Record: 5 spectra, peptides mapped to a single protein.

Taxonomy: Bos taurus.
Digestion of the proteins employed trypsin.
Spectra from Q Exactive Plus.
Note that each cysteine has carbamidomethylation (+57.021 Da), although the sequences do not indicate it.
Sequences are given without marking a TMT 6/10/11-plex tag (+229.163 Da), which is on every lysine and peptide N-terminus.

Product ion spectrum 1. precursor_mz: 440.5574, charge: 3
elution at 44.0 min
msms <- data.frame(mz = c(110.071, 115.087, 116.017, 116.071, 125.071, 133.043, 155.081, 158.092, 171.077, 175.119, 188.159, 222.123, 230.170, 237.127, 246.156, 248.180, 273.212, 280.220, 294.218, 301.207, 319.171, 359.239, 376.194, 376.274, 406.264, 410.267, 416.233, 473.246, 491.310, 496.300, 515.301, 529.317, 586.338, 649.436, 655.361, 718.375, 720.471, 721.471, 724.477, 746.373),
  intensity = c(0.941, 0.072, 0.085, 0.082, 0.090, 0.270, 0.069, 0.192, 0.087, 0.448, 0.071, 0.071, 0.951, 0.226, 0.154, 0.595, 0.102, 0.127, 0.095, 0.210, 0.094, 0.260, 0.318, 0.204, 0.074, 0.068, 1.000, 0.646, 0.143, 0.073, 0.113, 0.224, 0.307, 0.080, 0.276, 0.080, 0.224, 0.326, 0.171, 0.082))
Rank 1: ADIGCTPGSGR
Certainty: 99%
Labelled peaks: imm C(cam) 133.043, y1-NH3 158.092, y1 175.119, tag ion 230.170, y5 2+ 237.127, a1 273.212, b1 301.207, y3 319.171, y4 376.194, b2 416.233, y5 473.246, b3 529.317, b4 586.338, a5 718.375, b5 746.373

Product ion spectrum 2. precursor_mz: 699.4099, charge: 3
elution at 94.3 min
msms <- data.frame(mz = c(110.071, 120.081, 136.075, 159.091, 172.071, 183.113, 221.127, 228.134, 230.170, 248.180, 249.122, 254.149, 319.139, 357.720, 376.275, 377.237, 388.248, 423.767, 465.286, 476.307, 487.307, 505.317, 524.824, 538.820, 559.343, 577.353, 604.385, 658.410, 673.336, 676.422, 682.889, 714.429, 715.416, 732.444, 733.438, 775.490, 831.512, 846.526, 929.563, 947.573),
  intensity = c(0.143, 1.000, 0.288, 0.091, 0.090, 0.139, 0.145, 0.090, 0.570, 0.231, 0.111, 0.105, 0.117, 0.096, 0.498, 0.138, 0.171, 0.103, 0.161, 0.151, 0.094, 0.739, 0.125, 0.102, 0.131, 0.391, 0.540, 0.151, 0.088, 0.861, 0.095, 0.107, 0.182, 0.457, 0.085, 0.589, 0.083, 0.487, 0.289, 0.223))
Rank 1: FVTVVATFGNVQVEK
Certainty: 99%
Labelled peaks: imm F 120.081, internal GN 172.071, internal TF-CO 221.127, internal VQ 228.134, tag ion 230.170, internal TF 249.122, internal FGN 319.139, y4-H2O 2+ 357.720, y1 376.275, b1 377.237, b2 476.307, y2-H2O 487.307, y2 505.317, b3-H2O 559.343, b3 577.353, y3 604.385, b4-H2O 658.410, b4 676.422, y4-H2O 714.429, y4-NH3 715.416, y4 732.444, b5 775.490, y5 831.512, b6 846.526, b7-H2O 929.563, b7 947.573

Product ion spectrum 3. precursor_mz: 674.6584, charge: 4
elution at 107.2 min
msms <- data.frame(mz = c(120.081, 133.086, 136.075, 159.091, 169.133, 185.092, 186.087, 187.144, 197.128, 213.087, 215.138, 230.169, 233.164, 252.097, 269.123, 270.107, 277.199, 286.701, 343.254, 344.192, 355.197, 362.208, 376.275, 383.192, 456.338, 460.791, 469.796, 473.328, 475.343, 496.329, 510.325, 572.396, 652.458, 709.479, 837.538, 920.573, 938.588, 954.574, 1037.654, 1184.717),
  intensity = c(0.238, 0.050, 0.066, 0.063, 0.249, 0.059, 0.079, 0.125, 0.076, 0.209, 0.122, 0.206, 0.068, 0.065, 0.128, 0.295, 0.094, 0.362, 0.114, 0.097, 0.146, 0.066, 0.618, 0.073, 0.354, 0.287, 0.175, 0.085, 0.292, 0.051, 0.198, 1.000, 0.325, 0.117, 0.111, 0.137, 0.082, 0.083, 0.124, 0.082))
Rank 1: LLPVGQTVFITIETPDGIPVK
Certainty: 99%
Labelled peaks: imm F 120.081, internal PV-CO 169.133, internal PD-CO 185.092, internal GQ 186.087, internal IT-CO 187.144, internal PV 197.128, internal PD 213.087, internal IT 215.138, tag ion 230.169, internal PDG 270.107, y3 2+ 286.701, b1 343.254, internal FIT 362.208, y1 376.275, internal PDGI 383.192, b2 456.338, y2 475.343, y3 572.396, b4 652.458, b5 709.479, b6 837.538, b7-H2O 920.573, b7 938.588, y7 954.574, b8 1037.654, b9 1184.717

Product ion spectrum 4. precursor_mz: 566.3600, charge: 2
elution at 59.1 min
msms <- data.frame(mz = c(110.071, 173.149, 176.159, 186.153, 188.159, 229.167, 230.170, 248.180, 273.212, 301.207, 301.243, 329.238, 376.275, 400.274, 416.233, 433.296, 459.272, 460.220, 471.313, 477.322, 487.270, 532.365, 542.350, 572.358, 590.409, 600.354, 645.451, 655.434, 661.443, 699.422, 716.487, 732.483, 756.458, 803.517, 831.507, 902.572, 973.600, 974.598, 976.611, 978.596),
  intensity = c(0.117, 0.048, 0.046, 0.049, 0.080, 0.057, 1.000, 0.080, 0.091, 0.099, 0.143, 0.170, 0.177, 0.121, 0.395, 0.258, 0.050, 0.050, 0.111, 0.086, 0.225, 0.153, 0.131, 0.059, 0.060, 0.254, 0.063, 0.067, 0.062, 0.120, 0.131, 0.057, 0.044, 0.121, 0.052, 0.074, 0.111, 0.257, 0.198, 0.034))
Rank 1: ADALVGK
Certainty: 99%
Labelled peaks: tag ion 230.170, a1 273.212, b1 301.207, y1 376.275, b2 416.233, y2 433.296, a3 459.272, b3 487.270, y3 532.365, a4 572.358, b4 600.354, y4 645.451, b5 699.422, y5 716.487, y6 831.507
Probable second peptide in the scan: VAAALTK [z=2] - b2 400.274, b3 471.313, y2 477.322, b4 542.350, y3 590.409, b5 655.434, y4 661.443, y5 732.483, y6 803.517

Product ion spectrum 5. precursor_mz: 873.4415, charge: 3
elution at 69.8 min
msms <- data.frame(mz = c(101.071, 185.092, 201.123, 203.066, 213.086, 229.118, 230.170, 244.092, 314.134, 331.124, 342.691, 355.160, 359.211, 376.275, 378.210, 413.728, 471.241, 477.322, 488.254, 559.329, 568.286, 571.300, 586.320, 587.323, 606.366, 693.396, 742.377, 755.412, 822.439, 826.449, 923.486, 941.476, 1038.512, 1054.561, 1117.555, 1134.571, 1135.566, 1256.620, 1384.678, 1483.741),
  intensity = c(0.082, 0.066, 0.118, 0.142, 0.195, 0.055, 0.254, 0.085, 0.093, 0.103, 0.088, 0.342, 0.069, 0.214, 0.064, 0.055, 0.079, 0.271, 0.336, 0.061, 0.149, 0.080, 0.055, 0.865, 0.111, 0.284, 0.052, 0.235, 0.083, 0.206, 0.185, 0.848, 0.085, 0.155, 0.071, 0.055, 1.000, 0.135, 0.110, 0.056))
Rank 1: EEVPAADLSDQVPDTESETK
Certainty: 99%
Labelled peaks: imm Q 101.071, internal PD-CO 185.092, internal LS 201.123, internal SD 203.066, internal PD 213.086, internal EV 229.118, tag ion 230.170, internal DQ 244.092, internal PDT 314.134, internal SDQ 331.124, internal PAAD 355.160, b1 359.211, y1 376.275, y2 477.322, b2 488.254, a3 559.329, y8 2+ 568.286, b3 587.323, y3 606.366, y4 693.396, b5 755.412, y5 822.439, b6 826.449, y6 923.486, b7 941.476, y7 1038.512, b8 1054.561, y8-H2O 1117.555, y8 1135.566, b10 1256.620, b11 1384.678, b12 1483.741

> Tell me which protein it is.
Complement C3 (C3, Q2UVX4).